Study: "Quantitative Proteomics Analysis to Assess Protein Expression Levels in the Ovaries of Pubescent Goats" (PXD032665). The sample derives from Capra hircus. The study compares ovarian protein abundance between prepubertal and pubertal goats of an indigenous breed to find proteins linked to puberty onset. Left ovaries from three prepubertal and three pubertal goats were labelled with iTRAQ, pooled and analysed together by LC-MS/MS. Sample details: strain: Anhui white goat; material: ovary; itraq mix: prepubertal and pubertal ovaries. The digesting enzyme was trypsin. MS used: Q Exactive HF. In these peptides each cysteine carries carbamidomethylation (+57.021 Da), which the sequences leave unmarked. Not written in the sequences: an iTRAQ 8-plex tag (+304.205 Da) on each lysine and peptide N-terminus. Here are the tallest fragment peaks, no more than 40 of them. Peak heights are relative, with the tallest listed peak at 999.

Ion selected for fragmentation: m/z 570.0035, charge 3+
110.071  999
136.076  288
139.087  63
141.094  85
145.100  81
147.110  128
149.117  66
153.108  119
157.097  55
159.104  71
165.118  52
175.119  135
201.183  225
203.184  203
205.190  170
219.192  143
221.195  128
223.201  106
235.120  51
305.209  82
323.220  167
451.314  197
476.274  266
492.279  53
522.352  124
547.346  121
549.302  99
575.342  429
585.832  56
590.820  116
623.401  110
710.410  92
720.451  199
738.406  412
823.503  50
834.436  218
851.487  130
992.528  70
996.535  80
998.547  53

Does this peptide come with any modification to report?
No modification to report.

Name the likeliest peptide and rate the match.
GNVYIHPTAK 0.99

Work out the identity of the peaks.
  110.071 Imm-H
  136.076 Imm-Y
  305.209 cleaved tag
  451.314 y1
  476.274 b2
  522.352 y2
  547.346 a3
  575.342 b3
  623.401 y3
  710.410 a4
  720.451 y4
  738.406 b4
  851.487 b5

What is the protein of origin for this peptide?
Mannose-1-phosphate guanylyltransferase regulatory subunit alpha (GMPPA, A0A452EZZ7), residues 290 to 299.

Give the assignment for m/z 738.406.
m/z 738.406: b4, the first 4 residues (GNVY), charge 1+.